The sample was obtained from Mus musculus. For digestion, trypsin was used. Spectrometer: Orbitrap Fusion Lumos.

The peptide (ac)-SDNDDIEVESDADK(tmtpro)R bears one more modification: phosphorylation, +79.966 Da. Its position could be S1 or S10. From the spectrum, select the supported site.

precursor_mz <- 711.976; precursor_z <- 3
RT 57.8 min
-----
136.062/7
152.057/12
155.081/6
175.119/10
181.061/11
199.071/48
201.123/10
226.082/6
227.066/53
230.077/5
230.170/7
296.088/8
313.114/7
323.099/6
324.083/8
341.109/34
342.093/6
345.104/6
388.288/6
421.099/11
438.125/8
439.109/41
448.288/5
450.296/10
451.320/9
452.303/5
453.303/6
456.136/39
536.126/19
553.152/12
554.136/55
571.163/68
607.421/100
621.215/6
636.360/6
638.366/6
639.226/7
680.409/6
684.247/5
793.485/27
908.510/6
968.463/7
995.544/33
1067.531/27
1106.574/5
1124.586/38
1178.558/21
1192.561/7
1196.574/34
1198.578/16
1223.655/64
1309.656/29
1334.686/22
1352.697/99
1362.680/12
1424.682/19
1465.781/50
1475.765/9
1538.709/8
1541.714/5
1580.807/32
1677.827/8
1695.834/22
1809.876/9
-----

With the modification on S1 there is a fit to y8 at 1223.655, y9 at 1352.697 and y10 at 1465.781; with it on S10 there is not. The site is S1: (ac)-S(ph)DNDDIEVESDADK(tmtpro)R.

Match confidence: confident, 99%
Marked peaks:
y2 607.42
y9 1352.70
b5-H3PO4 571.16
y8 1223.66
b2-H3PO4 227.07
y10 1465.78
b4-H3PO4 456.14
y7 1124.59
b3-H3PO4 341.11
y6 995.54
y11 1580.81
y4 793.49
y12 1695.83
y9-H2O 1334.69
y1 175.12
y13 1809.88
y12-H2O 1677.83
y5 908.51
int DND 345.10
int DN 230.08
y7-H2O 1106.57
b6-H3PO4 684.25